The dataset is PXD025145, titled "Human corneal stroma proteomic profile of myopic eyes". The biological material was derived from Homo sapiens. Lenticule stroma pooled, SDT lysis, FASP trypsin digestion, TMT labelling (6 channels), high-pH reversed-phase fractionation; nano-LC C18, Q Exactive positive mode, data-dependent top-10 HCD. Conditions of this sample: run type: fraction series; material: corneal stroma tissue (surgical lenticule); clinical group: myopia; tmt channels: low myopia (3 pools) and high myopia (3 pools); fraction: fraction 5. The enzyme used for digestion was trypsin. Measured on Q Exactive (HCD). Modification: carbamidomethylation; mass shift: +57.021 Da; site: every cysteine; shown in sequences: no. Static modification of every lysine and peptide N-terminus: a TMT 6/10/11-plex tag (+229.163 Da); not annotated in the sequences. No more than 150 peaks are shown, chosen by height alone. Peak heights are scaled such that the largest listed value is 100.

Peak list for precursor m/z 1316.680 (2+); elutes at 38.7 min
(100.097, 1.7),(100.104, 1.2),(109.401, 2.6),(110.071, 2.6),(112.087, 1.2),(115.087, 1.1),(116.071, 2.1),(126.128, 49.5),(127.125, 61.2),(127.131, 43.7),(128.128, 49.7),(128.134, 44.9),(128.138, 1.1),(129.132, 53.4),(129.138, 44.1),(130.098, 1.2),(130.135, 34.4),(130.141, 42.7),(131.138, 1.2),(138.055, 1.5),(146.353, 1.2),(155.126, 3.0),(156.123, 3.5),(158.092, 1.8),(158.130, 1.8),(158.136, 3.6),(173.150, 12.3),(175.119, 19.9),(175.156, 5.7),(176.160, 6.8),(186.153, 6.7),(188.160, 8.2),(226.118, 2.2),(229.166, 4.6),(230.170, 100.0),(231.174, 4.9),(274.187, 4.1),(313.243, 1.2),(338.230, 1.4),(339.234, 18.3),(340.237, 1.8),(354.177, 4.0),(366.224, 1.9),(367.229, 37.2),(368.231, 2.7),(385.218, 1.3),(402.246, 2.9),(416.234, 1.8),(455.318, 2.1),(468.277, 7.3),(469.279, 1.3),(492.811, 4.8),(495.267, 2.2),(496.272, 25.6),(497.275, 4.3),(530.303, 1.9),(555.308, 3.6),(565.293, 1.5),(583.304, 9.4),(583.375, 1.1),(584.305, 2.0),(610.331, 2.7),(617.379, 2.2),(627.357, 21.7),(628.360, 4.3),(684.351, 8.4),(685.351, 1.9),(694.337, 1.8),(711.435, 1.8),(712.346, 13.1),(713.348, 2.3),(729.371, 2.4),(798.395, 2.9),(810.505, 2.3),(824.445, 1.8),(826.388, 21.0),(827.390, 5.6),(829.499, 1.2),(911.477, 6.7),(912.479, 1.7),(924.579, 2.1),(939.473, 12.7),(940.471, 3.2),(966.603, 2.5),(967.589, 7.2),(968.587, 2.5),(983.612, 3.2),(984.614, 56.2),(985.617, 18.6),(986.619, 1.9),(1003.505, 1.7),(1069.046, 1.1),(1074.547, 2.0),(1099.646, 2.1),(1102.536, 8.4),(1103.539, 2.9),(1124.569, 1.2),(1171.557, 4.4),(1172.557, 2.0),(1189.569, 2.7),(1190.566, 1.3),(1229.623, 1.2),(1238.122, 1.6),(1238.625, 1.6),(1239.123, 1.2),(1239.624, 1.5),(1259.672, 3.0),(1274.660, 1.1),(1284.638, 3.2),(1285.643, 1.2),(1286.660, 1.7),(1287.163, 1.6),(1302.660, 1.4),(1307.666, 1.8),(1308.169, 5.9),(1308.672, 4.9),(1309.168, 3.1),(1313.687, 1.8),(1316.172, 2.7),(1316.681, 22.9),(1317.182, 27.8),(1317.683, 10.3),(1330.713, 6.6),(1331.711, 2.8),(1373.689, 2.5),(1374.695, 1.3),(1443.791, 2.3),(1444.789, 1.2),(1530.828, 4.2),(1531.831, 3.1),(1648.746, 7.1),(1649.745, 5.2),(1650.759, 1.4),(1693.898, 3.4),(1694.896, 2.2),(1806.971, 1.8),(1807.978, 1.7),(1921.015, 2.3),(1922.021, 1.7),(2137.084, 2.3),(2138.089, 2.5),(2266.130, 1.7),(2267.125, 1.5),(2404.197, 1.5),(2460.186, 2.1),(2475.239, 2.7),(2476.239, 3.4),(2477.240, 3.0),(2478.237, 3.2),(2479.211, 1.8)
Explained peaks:
y_1+: 175.12
y_2+: 274.19
y_3+: 402.25
y_4+: 530.30
y_5+: 627.36
y_6+: 984.61
y_7+: 1099.65
y_8+: 1259.67
y_9+: 1330.71
y_10+: 1443.79
y_11+: 1530.83
y_12+: 1693.90
y_13+: 1806.97
y_14+: 1921.02
y_16+: 2137.08
y_16++: 1069.05
y_17+: 2266.13
b_1+: 367.23
b_2+: 496.27
b_3+: 583.30
b_4+: 712.35
b_5+: 826.39
b_6+: 939.47
b_7+: 1102.54
b_8+: 1189.57
b_9+: 1302.66
b_10+: 1373.69
b_12+: 1648.75
b_13++: 1003.51
b_17++: 1229.62
y_1-NH3+: 158.09
y_3-NH3+: 385.22
y_5-NH3+: 610.33
y_6-NH3+: 967.59
y_9-NH3+: 1313.69
y_17-H2O++: 1124.57
b_3-H2O+: 565.29
b_4-H2O+: 694.34
b_8-H2O+: 1171.56
b_9-H2O+: 1284.64
a_1+: 339.23
a_2+: 468.28
a_3+: 555.31
a_4+: 684.35
a_5+: 798.40
a_6+: 911.48
a_7+: 1074.55
a_9+: 1274.66
parent-H2O++: 1307.67
parent-NH3++: 1308.17
parent++: 1316.68
int(PQ): 226.12
int(PQQ): 354.18
int(KP): 455.32
int(KPQ): 583.38
int(KPQQ): 711.44
immonium H: 110.07
immonium R-NH3: 112.09
cleaved tag: 230.17
reporter ion: 126.13
reporter ion: 127.13
reporter ion: 127.13
reporter ion: 128.13
reporter ion: 128.13
reporter ion: 128.14
reporter ion: 129.13
reporter ion: 129.14
reporter ion: 130.14
reporter ion: 130.14
reporter ion: 131.14
cleaved tag 13C: 231.17
a_1+ 13C: 340.24
b_1+ 13C: 368.23
a_2+ 13C: 469.28
b_2+ 13C: 497.28
b_3+ 13C: 584.31
y_5+ 13C: 628.36
a_4+ 13C: 685.35
b_4+ 13C: 713.35
b_5+ 13C: 827.39
a_6+ 13C: 912.48
b_6+ 13C: 940.47
y_6-NH3+ 13C: 968.59
y_6+ 13C: 985.62
y_6+ 13C2: 986.62
b_7+ 13C: 1103.54
b_8-H2O+ 13C: 1172.56
b_8+ 13C: 1190.57
b_9-H2O+ 13C: 1285.64
parent-NH3++ 13C: 1308.67
parent-NH3++ 13C2: 1309.17
parent++ 13C: 1317.18
parent++ 13C2: 1317.68
y_9+ 13C: 1331.71
b_10+ 13C: 1374.70
y_10+ 13C: 1444.79
y_11+ 13C: 1531.83
b_12+ 13C: 1649.75
b_12+ 13C2: 1650.76
y_12+ 13C: 1694.90
y_13+ 13C: 1807.98
y_14+ 13C: 1922.02
y_16+ 13C: 2138.09
y_17+ 13C: 2267.13
Leading candidate: HESENLYSIACDKPQQVR - very high, 99%
Calculated mass: 2631.3481 Da
Explained intensity: 89%
Bonds covered: 17 of 17
Protein match: Collagen alpha-2(VI) chain (COL6A2, P12110)
Protein positions: 767-784
Organism: Homo sapiens